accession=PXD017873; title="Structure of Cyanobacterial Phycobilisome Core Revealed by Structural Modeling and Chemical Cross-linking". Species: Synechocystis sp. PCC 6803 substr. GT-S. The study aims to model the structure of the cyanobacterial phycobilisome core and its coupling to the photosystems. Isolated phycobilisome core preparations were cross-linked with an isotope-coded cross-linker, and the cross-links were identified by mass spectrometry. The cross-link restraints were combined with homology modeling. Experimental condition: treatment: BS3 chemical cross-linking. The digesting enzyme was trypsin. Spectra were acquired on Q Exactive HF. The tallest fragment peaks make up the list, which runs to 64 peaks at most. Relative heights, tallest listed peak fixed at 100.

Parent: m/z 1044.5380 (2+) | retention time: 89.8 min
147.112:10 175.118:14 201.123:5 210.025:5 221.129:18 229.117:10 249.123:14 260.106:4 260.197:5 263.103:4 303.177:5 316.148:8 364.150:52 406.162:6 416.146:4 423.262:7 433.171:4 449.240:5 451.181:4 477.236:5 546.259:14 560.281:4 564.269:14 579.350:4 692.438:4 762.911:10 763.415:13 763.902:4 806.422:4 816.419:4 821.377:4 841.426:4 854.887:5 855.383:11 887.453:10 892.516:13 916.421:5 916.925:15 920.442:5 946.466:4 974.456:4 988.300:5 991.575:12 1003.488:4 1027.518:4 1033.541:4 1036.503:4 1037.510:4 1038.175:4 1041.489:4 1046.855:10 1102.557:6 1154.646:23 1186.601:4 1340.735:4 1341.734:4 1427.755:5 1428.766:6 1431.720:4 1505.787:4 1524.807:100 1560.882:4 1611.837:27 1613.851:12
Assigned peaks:
- 147.112: y1 +K
- 260.197: y2 +I
- 423.262: y3 +Y
- 579.350: y4 +K(fo)
- 692.438: y5 +L
- 892.516: y7 +EA
- 991.575: y8 +V
- 1154.646: y9 +Y
- 1340.735: y10 +W
- 1427.755: y11 +S
- 1524.807: y12 +P
- 762.911: y12++
- 1611.837: y13 +S
- 806.422: y13++
- 249.123: b2 +TF
- 364.150: b3 +D
- 477.236: b4 +L
- 564.269: b5 +S
- 546.259: b5-H2O
- 916.421: b8-H2O
- 221.129: a2
- 449.240: a4
- 201.123: internal LS
- 229.117: internal DL
- 263.103: internal FD
- 316.148: internal DLS
- 763.415: y12++ iso1
- 1341.734: y10 iso1
- 1428.766: y11 iso1
Best match: TFDLSPSWYVEALK(fo)YIK (confidence 0.90)
Bond coverage: 14 of 16; From protein: C-phycocyanin alpha subunit (cpcA, Q54715); Position in protein: 121-137; Neutral mass: 2087.061 Da; Residues the ladder does not order: T1-F2, E11-A12